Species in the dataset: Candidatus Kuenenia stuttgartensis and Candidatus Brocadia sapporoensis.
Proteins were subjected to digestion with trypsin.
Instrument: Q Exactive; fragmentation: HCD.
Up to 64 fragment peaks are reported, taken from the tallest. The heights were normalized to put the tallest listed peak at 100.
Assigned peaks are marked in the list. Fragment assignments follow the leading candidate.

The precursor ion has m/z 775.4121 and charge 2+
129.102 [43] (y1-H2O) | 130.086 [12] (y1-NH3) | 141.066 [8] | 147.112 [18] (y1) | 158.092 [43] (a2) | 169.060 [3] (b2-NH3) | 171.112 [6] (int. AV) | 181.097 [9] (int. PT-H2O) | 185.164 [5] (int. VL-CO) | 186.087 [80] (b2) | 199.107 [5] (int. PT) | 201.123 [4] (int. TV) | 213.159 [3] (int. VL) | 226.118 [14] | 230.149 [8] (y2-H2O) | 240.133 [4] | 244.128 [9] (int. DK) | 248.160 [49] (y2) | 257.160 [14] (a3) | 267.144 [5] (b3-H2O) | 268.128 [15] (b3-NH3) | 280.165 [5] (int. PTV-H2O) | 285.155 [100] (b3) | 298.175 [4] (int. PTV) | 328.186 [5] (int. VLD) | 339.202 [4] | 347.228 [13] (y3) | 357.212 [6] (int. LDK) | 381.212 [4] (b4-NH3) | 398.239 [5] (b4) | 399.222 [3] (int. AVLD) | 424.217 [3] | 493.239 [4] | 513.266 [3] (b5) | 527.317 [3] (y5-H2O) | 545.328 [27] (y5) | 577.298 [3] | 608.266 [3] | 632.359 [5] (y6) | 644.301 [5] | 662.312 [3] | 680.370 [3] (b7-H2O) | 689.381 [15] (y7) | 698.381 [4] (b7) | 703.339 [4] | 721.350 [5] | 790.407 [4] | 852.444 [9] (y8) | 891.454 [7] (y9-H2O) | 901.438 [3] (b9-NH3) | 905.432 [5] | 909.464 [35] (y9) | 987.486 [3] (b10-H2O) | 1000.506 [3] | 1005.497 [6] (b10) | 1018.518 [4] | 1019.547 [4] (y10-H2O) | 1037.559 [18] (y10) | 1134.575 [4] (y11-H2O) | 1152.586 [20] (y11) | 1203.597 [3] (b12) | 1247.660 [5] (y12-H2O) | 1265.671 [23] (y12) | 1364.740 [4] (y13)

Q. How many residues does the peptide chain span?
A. 15 residues in total.

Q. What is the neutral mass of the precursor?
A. 1548.810 Da = 2 × (m/z − 1.00728).

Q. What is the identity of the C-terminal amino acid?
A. Lysine, written K.

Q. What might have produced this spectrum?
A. NAVLDKGYGSPTVTK - confident, 99%

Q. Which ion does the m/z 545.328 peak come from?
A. Ion: y5. m/z: 545.328. Corresponds to the last 5 residues (PTVTK), charge 1+.